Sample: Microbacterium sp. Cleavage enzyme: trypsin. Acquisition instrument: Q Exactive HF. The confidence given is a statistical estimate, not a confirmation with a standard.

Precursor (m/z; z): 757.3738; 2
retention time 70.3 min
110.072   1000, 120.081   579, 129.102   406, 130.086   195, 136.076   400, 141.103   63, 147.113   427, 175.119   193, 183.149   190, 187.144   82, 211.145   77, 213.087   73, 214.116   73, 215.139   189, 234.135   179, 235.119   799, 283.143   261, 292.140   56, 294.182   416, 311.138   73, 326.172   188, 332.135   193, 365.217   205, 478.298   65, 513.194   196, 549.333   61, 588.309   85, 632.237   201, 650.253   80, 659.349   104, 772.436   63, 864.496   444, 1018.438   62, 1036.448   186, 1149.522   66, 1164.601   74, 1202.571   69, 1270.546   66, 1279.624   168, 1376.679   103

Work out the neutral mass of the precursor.
A neutral mass of 1512.733 Da follows from (m/z − 1.00728) × 2.

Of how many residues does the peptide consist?
Its length is 14 residues.

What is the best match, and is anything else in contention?
HPDANDPFAALAFK
Confidence in the match: confident

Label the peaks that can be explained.
- 110.07: Imm-H
- 235.12: b2
- 120.08: Imm-F
- 864.50: y8
- 147.11: y1
- 294.18: y2
- 129.10: y1-H2O
- 365.22: y3
- 632.24: b6-H2O
- 513.19: internal-PDAND
- 130.09: y1-NH3
- 332.14: b3-H2O
- 1036.45: b10
- 1279.62: y12
- 1376.68: y13
- 650.25: b6
- 1164.60: y11
- 213.09: internal-PD
- 1202.57: b12-H2O
- 1149.52: b11
- 478.30: y4
- 1018.44: b10-H2O
- 549.33: y5

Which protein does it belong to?
Elongation factor G (fusA, A0A4Y4B0X9, Microbacterium maritypicum), residues 310 to 323.